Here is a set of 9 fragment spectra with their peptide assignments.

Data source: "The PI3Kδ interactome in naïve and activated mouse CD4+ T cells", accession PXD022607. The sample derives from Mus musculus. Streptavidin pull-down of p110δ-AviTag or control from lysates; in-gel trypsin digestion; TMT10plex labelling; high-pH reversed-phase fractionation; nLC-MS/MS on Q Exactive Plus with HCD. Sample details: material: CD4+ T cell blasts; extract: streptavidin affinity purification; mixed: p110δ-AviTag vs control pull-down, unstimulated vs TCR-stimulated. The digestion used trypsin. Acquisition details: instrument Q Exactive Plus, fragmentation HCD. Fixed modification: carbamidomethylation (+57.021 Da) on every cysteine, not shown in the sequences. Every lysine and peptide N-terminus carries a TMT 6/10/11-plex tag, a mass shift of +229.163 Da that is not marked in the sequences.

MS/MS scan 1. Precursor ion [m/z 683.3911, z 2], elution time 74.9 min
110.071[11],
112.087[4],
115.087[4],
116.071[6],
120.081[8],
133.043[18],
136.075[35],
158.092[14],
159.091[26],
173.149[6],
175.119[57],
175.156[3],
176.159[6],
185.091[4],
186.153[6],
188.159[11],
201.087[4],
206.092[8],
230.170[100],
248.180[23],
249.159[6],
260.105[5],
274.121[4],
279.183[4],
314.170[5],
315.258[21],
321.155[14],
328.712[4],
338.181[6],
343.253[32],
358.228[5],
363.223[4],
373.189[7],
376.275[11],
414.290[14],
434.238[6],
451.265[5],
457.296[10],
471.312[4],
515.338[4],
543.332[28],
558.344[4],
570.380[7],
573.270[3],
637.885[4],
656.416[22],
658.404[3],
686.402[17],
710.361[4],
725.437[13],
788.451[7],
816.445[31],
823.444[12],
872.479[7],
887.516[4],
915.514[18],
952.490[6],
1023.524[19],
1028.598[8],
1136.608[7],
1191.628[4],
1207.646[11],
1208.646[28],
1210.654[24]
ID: LAELCVLYR
Conf.: firm, 99%
Stretches of unproven order: none
Fragment ions: 112.09 -> imm. R-NH3 | 133.04 -> imm. C(cam) | 136.08 -> imm. Y | 158.09 -> y(1)-NH3+ | 175.12 -> y(1)+ | 201.09 -> internal AE | 230.17 -> intact tag | 260.11 -> internal CV | 274.12 -> internal LC | 314.17 -> internal AEL | 315.26 -> a(1)+ | 321.16 -> y(2)-NH3+ | 338.18 -> y(2)+ | 343.25 -> b(1)+ | 373.19 -> internal LCV | 414.29 -> b(2)+ | 434.24 -> y(3)-NH3+ | 451.27 -> y(3)+ | 515.34 -> a(3)+ | 543.33 -> b(3)+ | 656.42 -> b(4)+ | 710.36 -> y(5)+ | 788.45 -> a(5)+ | 816.45 -> b(5)+ | 823.44 -> y(6)+ | 887.52 -> a(6)+ | 915.51 -> b(6)+ | 952.49 -> y(7)+ | 1023.52 -> y(8)+ | 1028.60 -> b(7)+

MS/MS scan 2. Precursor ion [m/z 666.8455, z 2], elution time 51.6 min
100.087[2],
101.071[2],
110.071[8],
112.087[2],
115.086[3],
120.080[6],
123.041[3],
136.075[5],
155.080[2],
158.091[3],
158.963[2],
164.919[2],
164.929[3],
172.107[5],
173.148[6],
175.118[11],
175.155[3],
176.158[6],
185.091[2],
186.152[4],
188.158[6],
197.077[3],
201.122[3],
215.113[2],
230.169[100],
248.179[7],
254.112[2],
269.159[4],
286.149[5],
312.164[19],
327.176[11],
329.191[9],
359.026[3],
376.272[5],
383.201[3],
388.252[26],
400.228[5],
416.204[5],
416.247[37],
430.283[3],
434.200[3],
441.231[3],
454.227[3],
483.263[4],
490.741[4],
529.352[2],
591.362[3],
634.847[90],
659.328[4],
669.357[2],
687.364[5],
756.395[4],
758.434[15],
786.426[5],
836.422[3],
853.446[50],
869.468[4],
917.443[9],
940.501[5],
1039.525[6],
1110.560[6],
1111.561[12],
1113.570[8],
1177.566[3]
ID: WPSSVM[+15.9949]APGR
Conf.: firm, 99%
Stretches of unproven order: P2-S4, P8-G9
Fragment ions: 112.09 -> imm. R-NH3 | 158.09 -> y(1)-NH3+ | 175.12 -> y(1)+ | 215.11 -> y(2)-NH3+ | 230.17 -> intact tag | 312.16 -> y(3)-NH3+ | 329.19 -> y(3)+ | 383.20 -> y(4)-NH3+ | 388.25 -> a(1)+ | 400.23 -> y(4)+ | 416.25 -> b(1)+ | 483.26 -> y(5)-CH4SO+ | 634.85 -> p-CH4SO++ | 669.36 -> b(4)-H2O+ | 687.36 -> b(4)+ | 756.40 -> y(8)-CH4SO+ | 758.43 -> a(5)+ | 786.43 -> b(5)+ | 853.45 -> y(9)-CH4SO+ | 869.47 -> b(6)-CH4SO+ | 917.44 -> y(9)+ | 940.50 -> b(7)-CH4SO+

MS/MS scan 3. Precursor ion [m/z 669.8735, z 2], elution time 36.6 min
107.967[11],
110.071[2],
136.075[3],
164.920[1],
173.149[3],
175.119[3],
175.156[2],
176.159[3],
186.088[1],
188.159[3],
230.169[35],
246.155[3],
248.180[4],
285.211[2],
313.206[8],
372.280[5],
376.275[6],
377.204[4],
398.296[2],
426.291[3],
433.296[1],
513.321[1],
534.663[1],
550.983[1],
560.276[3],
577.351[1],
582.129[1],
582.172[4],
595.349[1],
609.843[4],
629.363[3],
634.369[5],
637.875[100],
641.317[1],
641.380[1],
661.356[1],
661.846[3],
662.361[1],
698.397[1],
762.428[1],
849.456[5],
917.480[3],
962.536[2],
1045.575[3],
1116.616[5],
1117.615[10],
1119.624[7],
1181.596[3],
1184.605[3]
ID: M[+15.9949]ISQGSGGK
Conf.: good, 90%
Stretches of unproven order: S6-G7
Fragment ions: 230.17 -> intact tag | 376.28 -> y(1)+ | 377.20 -> b(1)+ | 426.29 -> b(2)-CH4SO+ | 433.30 -> y(2)+ | 513.32 -> b(3)-CH4SO+ | 577.35 -> y(4)+ | 634.37 -> y(5)+ | 637.88 -> p-CH4SO++ | 641.38 -> b(4)-CH4SO+ | 661.36 -> p-NH3++ | 698.40 -> b(5)-CH4SO+ | 762.43 -> y(6)+ | 849.46 -> y(7)+ | 962.54 -> y(8)+

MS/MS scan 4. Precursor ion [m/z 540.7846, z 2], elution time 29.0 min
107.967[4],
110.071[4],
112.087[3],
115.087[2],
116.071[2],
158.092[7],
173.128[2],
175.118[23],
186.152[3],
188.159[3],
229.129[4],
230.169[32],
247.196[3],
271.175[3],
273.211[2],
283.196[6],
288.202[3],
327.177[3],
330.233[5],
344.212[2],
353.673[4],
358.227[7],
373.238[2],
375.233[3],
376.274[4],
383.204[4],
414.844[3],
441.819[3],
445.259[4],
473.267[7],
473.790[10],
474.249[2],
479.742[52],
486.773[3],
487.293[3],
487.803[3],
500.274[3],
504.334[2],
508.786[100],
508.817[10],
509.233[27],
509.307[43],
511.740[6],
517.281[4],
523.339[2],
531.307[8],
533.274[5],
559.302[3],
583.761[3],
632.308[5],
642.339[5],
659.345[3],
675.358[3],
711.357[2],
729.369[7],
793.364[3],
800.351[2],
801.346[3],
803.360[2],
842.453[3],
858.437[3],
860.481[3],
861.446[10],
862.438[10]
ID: QSNM[+15.9949]SLR
Conf.: good, 90%
Stretches of unproven order: none
Fragment ions: 112.09 -> imm. R-NH3 | 158.09 -> y(1)-NH3+ | 175.12 -> y(1)+ | 230.17 -> intact tag | 271.18 -> y(2)-NH3+ | 288.20 -> y(2)+ | 330.23 -> a(1)+ | 358.23 -> b(1)+ | 375.23 -> y(3)+ | 445.26 -> b(2)+ | 508.79 -> p-CH4SO++ | 531.31 -> a(3)+ | 559.30 -> b(3)+ | 642.34 -> b(4)-CH4SO+ | 659.35 -> y(6)-CH4SO+ | 729.37 -> b(5)-CH4SO+ | 793.36 -> b(5)+ | 842.45 -> b(6)-CH4SO+

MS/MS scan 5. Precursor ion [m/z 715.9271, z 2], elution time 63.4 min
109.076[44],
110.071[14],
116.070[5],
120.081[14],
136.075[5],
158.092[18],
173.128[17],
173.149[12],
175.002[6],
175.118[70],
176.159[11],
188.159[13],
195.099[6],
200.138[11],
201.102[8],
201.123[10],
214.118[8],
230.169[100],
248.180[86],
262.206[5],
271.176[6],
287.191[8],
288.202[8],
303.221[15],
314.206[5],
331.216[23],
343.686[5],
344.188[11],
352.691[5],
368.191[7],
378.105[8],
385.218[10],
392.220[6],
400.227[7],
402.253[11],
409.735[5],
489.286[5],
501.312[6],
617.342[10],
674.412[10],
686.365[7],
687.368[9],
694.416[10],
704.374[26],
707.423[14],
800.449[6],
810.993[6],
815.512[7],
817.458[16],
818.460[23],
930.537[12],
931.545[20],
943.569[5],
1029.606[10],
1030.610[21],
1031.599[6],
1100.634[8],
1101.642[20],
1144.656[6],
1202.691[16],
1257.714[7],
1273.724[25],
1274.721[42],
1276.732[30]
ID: TASQSLLVNLR
Conf.: firm, 99%
Stretches of unproven order: none
Fragment ions: 158.09 -> y(1)-NH3+ | 175.12 -> y(1)+ | 230.17 -> intact tag | 271.18 -> y(2)-NH3+ | 288.20 -> y(2)+ | 303.22 -> a(1)+ | 314.21 -> internal SLL | 331.22 -> b(1)+ | 385.22 -> y(3)-NH3+ | 402.25 -> b(2)+ | 489.29 -> b(3)+ | 501.31 -> y(4)+ | 617.34 -> b(4)+ | 686.37 -> b(5)-H2O+ | 704.37 -> b(5)+ | 817.46 -> b(6)+ | 930.54 -> b(7)+ | 1029.61 -> b(8)+ | 1100.63 -> y(10)+

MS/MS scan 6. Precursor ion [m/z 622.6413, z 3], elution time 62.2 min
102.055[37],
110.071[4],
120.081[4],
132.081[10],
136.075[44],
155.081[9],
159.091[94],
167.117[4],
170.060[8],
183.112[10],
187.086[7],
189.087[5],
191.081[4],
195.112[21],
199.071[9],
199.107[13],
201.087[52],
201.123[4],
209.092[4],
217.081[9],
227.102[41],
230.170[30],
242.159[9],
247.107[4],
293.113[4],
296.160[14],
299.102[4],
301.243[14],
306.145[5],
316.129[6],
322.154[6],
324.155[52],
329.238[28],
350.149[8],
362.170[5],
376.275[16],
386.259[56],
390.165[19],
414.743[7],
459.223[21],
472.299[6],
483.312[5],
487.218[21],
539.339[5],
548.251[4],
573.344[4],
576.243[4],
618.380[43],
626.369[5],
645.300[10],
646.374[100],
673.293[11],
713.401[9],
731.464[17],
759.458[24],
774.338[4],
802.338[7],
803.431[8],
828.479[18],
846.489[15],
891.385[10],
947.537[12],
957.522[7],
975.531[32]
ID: VGPYISEPPEYWEA
Conf.: firm, 99%
Stretches of unproven order: P8-A14
Fragment ions: 102.06 -> imm. E | 136.08 -> imm. Y | 155.08 -> internal GP | 159.09 -> imm. W | 167.12 -> internal PP-CO | 183.11 -> internal IS-H2O | 189.09 -> internal SE-CO | 195.11 -> internal PP | 199.07 -> internal SE-H2O | 199.11 -> internal EP-CO | 201.09 -> y(2)-H2O+ | 201.12 -> internal IS | 209.09 -> internal EP-H2O | 217.08 -> internal SE | 227.10 -> internal EP | 230.17 -> intact tag | 293.11 -> internal EY | 301.24 -> a(1)+ | 306.15 -> internal EPP-H2O | 316.13 -> internal WE | 322.15 -> internal YW-CO | 324.16 -> internal EPP | 329.24 -> b(1)+ | 350.15 -> internal YW | 386.26 -> b(2)+ | 390.17 -> internal PEY | 483.31 -> b(3)+ | 487.22 -> internal PPEY | 576.24 -> internal PEYW | 618.38 -> a(4)+ | 646.37 -> b(4)+ | 673.29 -> internal PPEYW | 731.46 -> a(5)+ | 759.46 -> b(5)+ | 802.34 -> internal PPEYWE | 828.48 -> b(6)-H2O+ | 846.49 -> b(6)+ | 891.39 -> y(7)+ | 947.54 -> a(7)+ | 957.52 -> b(7)-H2O+ | 975.53 -> b(7)+

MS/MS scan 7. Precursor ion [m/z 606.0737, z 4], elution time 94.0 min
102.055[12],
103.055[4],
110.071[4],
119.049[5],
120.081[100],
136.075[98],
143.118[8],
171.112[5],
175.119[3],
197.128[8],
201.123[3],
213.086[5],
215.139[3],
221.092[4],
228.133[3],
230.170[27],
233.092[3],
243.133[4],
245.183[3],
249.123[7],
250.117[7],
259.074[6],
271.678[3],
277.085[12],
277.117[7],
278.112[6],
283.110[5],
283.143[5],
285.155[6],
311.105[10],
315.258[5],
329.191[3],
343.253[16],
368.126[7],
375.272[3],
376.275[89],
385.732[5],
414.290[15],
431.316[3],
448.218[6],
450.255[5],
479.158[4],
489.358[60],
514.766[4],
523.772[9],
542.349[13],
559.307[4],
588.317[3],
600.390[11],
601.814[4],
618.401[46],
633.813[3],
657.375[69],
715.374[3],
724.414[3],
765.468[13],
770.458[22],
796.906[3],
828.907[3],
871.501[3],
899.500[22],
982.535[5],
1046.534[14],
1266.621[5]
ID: IAQDLEM[+15.9949]YGINYFEIK
Conf.: firm, 99%
Stretches of unproven order: Y8-G9, I10-Y12
Fragment ions: 102.06 -> imm. E | 120.08 -> imm. F | 136.08 -> imm. Y | 143.12 -> internal GI-CO | 171.11 -> internal GI | 215.14 -> internal LE-CO | 221.09 -> internal YG | 228.13 -> internal IN | 230.17 -> intact tag | 243.13 -> internal LE | 245.18 -> y(2)++ | 249.12 -> internal FE-CO | 250.12 -> internal NY-CO | 259.07 -> internal EM[+15.9949]-H2O | 277.09 -> internal EM[+15.9949] | 277.12 -> internal FE | 278.11 -> internal NY | 283.11 -> internal M[+15.9949]Y-CO | 285.16 -> internal GIN | 311.11 -> internal M[+15.9949]Y | 315.26 -> a(1)+ | 343.25 -> b(1)+ | 368.13 -> internal M[+15.9949]YG | 376.28 -> y(1)+ | 414.29 -> b(2)+ | 448.22 -> internal YGIN | 489.36 -> y(2)+ | 542.35 -> b(3)+ | 600.39 -> y(3)-H2O+ | 601.81 -> p-NH3++++ | 618.40 -> y(3)+ | 657.38 -> b(4)+ | 765.47 -> y(4)+ | 770.46 -> b(5)+ | 871.50 -> a(6)+ | 899.50 -> b(6)+ | 982.54 -> b(7)-CH4SO+ | 1046.53 -> b(7)+ | 1266.62 -> b(9)+

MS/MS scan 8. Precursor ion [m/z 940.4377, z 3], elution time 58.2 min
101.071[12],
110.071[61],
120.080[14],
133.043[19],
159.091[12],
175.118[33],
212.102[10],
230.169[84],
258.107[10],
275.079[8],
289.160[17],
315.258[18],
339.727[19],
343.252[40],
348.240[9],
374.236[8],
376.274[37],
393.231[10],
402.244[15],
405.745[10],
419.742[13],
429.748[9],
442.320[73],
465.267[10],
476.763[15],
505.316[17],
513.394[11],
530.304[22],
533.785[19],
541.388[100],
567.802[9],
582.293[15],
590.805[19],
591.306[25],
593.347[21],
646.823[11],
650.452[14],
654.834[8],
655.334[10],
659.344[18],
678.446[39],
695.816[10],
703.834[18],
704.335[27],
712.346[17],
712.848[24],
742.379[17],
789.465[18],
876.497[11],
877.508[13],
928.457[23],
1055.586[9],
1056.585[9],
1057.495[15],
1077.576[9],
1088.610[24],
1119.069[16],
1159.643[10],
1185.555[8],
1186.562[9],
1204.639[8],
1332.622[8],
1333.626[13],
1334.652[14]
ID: IVVHCNNNQDFQEWM[+15.9949]EQLNR
Conf.: firm, 99%
Stretches of unproven order: F11-M15
Fragment ions: 101.07 -> imm. Q | 110.07 -> imm. H | 120.08 -> imm. F | 133.04 -> imm. C(cam) | 159.09 -> imm. W | 175.12 -> y(1)+ | 230.17 -> intact tag | 258.11 -> internal QE | 275.08 -> internal CN | 289.16 -> y(2)+ | 315.26 -> a(1)+ | 339.73 -> b(4)++ | 343.25 -> b(1)+ | 402.24 -> y(3)+ | 419.74 -> b(5)++ | 442.32 -> b(2)+ | 476.76 -> b(6)++ | 513.39 -> a(3)+ | 530.30 -> y(4)+ | 533.79 -> b(7)++ | 541.39 -> b(3)+ | 582.29 -> b(8)-NH3++ | 590.81 -> b(8)++ | 591.31 -> b(8)++ M+1 | 650.45 -> a(4)+ | 654.83 -> b(9)++ | 655.33 -> b(9)++ M+1 | 659.34 -> y(5)+ | 678.45 -> b(4)+ | 703.83 -> b(10)-NH3++ | 704.34 -> b(10)-NH3++ M+1 | 712.35 -> b(10)++ | 712.85 -> b(10)++ M+1 | 742.38 -> y(6)-CH4SO+ | 928.46 -> y(7)-CH4SO+ | 1057.50 -> y(8)-CH4SO+ | 1185.56 -> y(9)-CH4SO+ | 1186.56 -> y(9)-CH4SO+ M+1 | 1332.62 -> y(10)-CH4SO+ | 1333.63 -> y(10)-CH4SO+ M+1

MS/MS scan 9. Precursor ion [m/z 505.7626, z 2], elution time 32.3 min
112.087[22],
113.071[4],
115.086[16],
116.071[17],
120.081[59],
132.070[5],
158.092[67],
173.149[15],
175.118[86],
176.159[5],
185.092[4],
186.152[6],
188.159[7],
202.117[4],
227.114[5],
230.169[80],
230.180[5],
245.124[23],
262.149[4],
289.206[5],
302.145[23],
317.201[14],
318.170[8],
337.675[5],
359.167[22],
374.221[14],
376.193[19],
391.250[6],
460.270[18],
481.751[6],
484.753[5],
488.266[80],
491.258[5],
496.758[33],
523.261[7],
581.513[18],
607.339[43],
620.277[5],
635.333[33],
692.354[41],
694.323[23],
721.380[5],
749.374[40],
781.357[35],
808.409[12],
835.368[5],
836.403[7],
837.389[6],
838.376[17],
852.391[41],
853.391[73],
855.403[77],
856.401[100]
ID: SGNFGGSR
Conf.: firm, 99%
Stretches of unproven order: none
Fragment ions: 112.09 -> imm. R-NH3 | 120.08 -> imm. F | 158.09 -> y(1)-NH3+ | 175.12 -> y(1)+ | 230.17 -> intact tag | 245.12 -> y(2)-NH3+ | 262.15 -> y(2)+ | 289.21 -> a(1)+ | 302.15 -> y(3)-NH3+ | 317.20 -> b(1)+ | 359.17 -> y(4)-NH3+ | 374.22 -> b(2)+ | 376.19 -> y(4)+ | 460.27 -> a(3)+ | 488.27 -> b(3)+ | 496.76 -> p-H2O++ | 523.26 -> y(5)+ | 607.34 -> a(4)+ | 620.28 -> y(6)-NH3+ | 635.33 -> b(4)+ | 692.35 -> b(5)+ | 694.32 -> y(7)+ | 721.38 -> a(6)+ | 749.37 -> b(6)+ | 808.41 -> a(7)+ | 836.40 -> b(7)+